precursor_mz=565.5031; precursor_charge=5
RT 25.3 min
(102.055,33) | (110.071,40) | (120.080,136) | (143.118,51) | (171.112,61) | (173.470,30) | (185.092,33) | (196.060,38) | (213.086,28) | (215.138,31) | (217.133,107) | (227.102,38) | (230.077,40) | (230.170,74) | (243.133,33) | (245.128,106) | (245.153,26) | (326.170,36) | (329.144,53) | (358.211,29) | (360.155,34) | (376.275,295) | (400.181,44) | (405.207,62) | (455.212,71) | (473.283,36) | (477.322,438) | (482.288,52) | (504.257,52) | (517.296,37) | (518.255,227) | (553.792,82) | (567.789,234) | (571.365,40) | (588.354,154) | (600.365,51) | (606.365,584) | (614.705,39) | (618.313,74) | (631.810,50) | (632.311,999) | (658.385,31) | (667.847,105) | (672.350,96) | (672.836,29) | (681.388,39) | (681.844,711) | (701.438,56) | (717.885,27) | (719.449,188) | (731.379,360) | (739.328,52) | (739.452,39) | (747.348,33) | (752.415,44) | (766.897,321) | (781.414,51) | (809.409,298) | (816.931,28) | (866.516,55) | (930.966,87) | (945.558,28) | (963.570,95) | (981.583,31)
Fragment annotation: 632.311 is b9++ | 681.844 is b10++ | 606.365 is y3 | 477.322 is y2 | 731.379 is b11++ | 766.897 is b12++ | 809.409 is b5 | 376.275 is y1 | 567.789 is b8++ | 518.255 is b7++ | 719.449 is y4 | 588.354 is y3-H2O | 120.080 is immonium F | 217.133 is PF-CO internal | 245.128 is PF internal | 672.350 is b4 | 963.570 is y6 | 930.966 is b15++ | 230.170 is whole tag | 455.212 is PEVE internal | 405.207 is b5++ | 171.112 is VA internal | 701.438 is y4-H2O | 866.516 is y5 | 329.144 is AQE internal | 482.288 is y6++ | 143.118 is VA-CO internal | 781.414 is a5 | 400.181 is AVND internal | 230.077 is ND internal | 110.071 is immonium H | 227.102 is PE internal | 473.283 is y6-H2O++ | 326.170 is PEV internal | 360.155 is DPF internal | 185.092 is DP-CO internal | 102.055 is immonium E | 243.133 is IE internal | 215.138 is IE-CO internal | 358.211 is PFI internal | 672.836 is b10-H2O++ | 213.086 is DP internal | 945.558 is y6-H2O
Interpretation: [TMT6plex]-NAQEHPEVEVVAVNDPFIETK[TMT6plex]
Estimated confidence: 0.99
Competing matches: n/a
Modifications: a TMT 6/10/11-plex tag on the N-terminus and a TMT 6/10/11-plex tag on K21 | Chemical formula: C120[13C]8H201N29[15N]2O40 | Calculated monoisotopic mass: 2822.4856 Da | Precursor mass error: -2.3 ppm | Share of listed intensity explained: 87% | Bond coverage: 14 of 20 | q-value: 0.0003 | Protein: Glyceraldehyde-3-phosphate dehydrogenase (CTHT_0004880, G0RXZ8) | Protein positions: 20-40 | Taxon: Chaetomium thermophilum | Observed mass: 2822.479 Da | Order taken from the database: N1-E4, P6-E7, V13-D15

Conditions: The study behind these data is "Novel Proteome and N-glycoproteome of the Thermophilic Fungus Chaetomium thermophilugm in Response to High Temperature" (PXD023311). The sample comes from Thermochaetoides thermophila. Recorded for this sample: strain: CGMCC 3.17990; material: mycelium; medium: CCM medium; time: 3 days growth; temperature: 30, 50 and 55 °C mixed in one TMT set; fraction: 6. Digested with trypsin. Instrument used: Q Exactive Plus. Fragmentation used: HCD.